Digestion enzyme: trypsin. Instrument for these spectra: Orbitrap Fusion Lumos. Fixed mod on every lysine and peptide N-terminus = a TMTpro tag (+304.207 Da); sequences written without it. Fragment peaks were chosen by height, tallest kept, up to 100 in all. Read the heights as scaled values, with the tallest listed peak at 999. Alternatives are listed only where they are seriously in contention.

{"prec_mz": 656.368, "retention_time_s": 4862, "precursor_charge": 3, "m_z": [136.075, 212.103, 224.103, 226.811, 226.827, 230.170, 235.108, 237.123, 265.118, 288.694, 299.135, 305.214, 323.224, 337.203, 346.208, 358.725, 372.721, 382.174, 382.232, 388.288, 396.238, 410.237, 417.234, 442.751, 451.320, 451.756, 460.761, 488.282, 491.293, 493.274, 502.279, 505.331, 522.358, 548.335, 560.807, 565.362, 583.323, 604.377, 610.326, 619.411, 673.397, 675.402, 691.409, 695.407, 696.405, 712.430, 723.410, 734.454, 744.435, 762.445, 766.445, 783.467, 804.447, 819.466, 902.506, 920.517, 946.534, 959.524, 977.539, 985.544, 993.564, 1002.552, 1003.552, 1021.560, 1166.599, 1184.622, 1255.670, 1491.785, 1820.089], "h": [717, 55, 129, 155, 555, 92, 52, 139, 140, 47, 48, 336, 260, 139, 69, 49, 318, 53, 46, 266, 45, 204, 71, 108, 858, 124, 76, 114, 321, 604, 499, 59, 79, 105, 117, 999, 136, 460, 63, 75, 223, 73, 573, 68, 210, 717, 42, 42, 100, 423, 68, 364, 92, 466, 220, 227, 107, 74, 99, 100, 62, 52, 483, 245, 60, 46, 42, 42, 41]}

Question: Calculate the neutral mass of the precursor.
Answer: It comes to 1966.082 Da, via (m/z − 1.00728) × 3.

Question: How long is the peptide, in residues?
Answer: It contains 12 residues.

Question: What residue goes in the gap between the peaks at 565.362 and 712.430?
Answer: For a gap of 147.068, the match is phenylalanine (F), with residue mass 147.068.

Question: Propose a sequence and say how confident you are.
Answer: WLSAGTTYAFNK
Est. probability: 99%
Also possible: none in contention

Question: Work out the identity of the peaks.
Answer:
- 136.075: immonium Y
- 235.108: int(YA)
- 237.123: int(TY-CO)
- 265.118: int(TY)
- 305.214: whole tag
- 382.174: int(YAF)
- 451.320: y1
- 491.293: b1
- 548.335: y2-NH3
- 565.362: y2
- 604.377: b2
- 673.397: b3-H2O
- 691.409: b3
- 695.407: y3-NH3
- 712.430: y3
- 734.454: a4
- 744.435: b4-H2O
- 762.445: b4
- 766.445: y4-NH3
- 783.467: y4
- 819.466: b5
- 902.506: b6-H2O
- 920.517: b6
- 946.534: y5
- 993.564: a7
- 1003.552: b7-H2O
- 1021.560: b7
- 1184.622: b8
- 1255.670: b9

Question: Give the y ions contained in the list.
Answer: y1, y2, y3, y4 and y5.